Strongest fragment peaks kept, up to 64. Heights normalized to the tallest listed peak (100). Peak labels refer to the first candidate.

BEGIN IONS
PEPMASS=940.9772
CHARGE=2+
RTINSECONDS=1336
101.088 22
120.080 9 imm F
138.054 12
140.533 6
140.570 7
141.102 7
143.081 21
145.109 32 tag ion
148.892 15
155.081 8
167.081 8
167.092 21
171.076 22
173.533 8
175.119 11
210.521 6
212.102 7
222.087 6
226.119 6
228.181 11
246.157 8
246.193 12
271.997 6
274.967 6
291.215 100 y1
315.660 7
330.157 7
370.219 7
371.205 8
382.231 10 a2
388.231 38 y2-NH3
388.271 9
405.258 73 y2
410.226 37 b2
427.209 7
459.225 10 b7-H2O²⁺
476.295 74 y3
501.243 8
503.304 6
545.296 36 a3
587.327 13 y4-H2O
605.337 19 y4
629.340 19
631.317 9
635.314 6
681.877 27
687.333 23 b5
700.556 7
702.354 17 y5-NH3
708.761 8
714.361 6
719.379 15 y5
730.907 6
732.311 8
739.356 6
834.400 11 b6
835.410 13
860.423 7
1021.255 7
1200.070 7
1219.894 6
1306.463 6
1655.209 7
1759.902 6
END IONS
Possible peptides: {"[iTRAQ4plex]-AH[Carbamidomethyl]YGGFTVQNEANK[iTRAQ4plex]": "75%"}

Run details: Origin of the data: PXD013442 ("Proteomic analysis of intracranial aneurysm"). Sample: Homo sapiens. Experimental condition: material: brain vessel tissue; groups in itraq mix: control and three intracranial aneurysm subgroups (pooled). Cleavage enzyme: trypsin. MS/MS on LTQ Orbitrap, fragmentation by HCD.